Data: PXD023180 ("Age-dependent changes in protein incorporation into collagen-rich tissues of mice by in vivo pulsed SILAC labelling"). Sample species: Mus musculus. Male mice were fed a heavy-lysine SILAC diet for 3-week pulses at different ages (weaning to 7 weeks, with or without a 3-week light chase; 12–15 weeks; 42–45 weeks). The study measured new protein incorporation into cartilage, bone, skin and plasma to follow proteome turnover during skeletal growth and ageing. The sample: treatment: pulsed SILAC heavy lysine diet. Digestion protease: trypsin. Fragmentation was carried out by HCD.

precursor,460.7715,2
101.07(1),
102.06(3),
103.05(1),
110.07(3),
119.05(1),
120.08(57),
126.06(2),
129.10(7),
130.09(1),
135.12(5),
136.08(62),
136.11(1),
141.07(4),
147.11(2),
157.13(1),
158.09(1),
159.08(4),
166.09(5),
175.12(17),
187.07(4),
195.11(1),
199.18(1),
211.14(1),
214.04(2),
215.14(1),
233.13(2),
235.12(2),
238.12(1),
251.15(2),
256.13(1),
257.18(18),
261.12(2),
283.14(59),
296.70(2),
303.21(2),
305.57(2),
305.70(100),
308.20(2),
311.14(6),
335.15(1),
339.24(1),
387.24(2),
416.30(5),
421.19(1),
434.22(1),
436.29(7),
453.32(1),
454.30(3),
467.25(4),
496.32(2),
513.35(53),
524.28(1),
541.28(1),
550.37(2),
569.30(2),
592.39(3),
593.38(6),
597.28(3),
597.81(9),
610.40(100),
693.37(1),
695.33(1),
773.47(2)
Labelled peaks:
- y5(2+), 305.70
- y5, 610.40
- Imm-Y, 136.08
- a2, 283.14
- Imm-F, 120.08
- y4, 513.35
- y4(2+), 257.18
- y1, 175.12
- int PPLK, 436.29
- b2, 311.14
- y5-NH3, 593.38
- y3, 416.30
- int YP-CO, 233.13
- y6, 773.47
- y2, 303.21
- y6(2+), 387.24
- int PPL, 308.20
- int YP, 261.12
- y4-NH3, 496.32
- int PLK, 339.24
- y1-NH3, 158.09
- int PL, 211.14
- int PP, 195.11
Ranked matches: {"FYPPLKR": 0.99}
Modified residues: none
Monoisotopic mass: 919.5280 Da
Precursor error: +0.5 ppm
Bonds covered: 6 of 6
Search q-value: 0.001
Protein: Integrin-binding sialoprotein (Ibsp, Q61711)
Position in protein: 51-57
Measured neutral mass: 919.528 Da